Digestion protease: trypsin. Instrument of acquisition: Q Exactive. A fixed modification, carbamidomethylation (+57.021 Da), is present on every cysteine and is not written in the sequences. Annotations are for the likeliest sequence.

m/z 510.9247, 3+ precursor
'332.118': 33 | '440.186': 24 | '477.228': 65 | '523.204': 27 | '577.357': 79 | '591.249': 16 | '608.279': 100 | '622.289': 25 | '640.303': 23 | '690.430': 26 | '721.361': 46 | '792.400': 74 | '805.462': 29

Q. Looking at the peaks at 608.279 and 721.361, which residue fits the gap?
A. Gap of 113.082 observed, consistent with residue mass 113.084 for leucine or isoleucine (L/I).

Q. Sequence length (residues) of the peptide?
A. 13 amino acid residues.

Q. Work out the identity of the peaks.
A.
608.28	y5
721.36	y6
792.40	y7
440.19	b3
640.30	b5
591.25	y5-NH3
622.29	b5-H2O

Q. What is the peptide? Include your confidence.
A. YFETVVALMSDQK, near certain